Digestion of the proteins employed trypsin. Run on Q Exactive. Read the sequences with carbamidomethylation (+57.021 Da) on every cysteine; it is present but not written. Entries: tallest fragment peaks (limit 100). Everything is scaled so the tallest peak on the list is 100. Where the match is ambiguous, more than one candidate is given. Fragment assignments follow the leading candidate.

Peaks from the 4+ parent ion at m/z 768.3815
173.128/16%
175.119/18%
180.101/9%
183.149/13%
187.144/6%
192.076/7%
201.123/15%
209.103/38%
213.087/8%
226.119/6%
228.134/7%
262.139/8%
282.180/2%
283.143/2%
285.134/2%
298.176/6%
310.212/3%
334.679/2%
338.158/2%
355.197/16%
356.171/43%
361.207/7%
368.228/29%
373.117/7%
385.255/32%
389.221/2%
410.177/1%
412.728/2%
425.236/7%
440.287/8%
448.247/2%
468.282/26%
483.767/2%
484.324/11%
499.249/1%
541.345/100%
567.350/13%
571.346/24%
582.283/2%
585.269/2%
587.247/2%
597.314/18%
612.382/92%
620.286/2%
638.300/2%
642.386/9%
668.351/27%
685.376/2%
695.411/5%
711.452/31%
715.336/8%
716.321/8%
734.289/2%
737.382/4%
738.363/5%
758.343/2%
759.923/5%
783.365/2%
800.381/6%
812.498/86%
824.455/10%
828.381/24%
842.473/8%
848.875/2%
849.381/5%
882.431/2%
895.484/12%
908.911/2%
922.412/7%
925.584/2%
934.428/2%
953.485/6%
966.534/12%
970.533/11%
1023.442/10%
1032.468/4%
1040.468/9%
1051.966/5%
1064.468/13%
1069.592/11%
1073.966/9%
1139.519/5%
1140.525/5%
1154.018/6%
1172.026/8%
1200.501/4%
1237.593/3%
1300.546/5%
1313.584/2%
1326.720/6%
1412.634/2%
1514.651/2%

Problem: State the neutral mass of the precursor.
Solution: Result 3069.497 Da; calc: (m/z − 1.00728) × 4.

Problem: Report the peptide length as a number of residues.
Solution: 27 residues in total.

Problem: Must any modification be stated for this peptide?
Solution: Yes, the peptide carries oxidation on M13.

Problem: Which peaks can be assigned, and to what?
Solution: y1 +R = 175.119 | y3 +PI = 385.255 | y4 +V = 484.324 | y5 +G = 541.345 | y6 +A = 612.382 | y7 +V = 711.452 | y8 +T = 812.498 | y9 +I = 925.584 | y22²⁺ = 1237.593 | b2 +AH = 209.103 | b3 +F = 356.171 | b5 +LQ = 597.314 | b6 +A = 668.351 | b6²⁺ = 334.679 | b7 +C = 828.381 | b9 +PD = 1040.468 | b10 +C = 1200.501 | b11 +L = 1313.584 | b12 +V = 1412.634 | b14²⁺ +M(+15.99)H = 848.875 | b15²⁺ +F = 922.412 | y3-NH3 = 368.228 | b3-H2O = 338.158 | b9-NH3 = 1023.442 | b18-H2O²⁺ = 1064.468 | b20-NH3²⁺ = 1172.026 | a7 = 800.381 | int TV-CO = 173.128 | int TV = 201.123 | int PD = 213.087 | int VAG = 228.134 | int HF = 285.134 | int VPI = 310.212 | int CPD = 373.117 | int FLQ = 389.221 | int PDCLV = 585.269

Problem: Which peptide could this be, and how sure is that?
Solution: AHFLQACPDCLVM(+15.99)HFSNTITVAGVPIR
Reliability: near certain

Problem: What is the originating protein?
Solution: Saxitoxin and tetrodotoxin-binding protein 1 (LOC106611802, A0A1S3SU51), residues 126 to 152.